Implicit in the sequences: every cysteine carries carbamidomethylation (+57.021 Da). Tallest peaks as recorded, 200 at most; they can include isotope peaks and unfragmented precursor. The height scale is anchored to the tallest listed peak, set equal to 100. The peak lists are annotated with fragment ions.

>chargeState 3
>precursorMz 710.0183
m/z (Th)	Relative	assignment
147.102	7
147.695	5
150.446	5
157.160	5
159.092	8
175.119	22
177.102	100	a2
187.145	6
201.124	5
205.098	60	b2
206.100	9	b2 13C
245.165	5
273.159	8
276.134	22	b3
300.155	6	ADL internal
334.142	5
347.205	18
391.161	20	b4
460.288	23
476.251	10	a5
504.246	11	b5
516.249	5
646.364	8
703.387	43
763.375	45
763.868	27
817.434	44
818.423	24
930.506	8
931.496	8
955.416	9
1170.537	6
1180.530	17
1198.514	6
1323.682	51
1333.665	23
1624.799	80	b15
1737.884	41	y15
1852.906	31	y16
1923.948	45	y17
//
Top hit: GFADLYPKGFQMLVGNQDK (confidence 65%)
Observed mass: 2127.033 Da

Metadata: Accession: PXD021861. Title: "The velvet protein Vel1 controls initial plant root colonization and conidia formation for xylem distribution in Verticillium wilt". Sample organism: Verticillium dahliae JR2. Mycelium grown 72 h in potato dextrose medium; lysate GFP-Trap pull-down, glycine elution, chloroform-methanol precipitation, RapiGest, trypsin digestion, StageTip cleanup; nanoLC on PepMap C18 50 cm column, Q Exactive HF, HCD, label-free quantification. Sample conditions: strain: JR2; material: mycelium; medium: potato dextrose medium; time: 72 h growth; extract: GFP-Trap affinity pull-down. Digestion enzyme: trypsin. Acquired on Q Exactive HF. Multiply charged fragments may be listed at their singly charged m/z, since the data were charge-deconvoluted.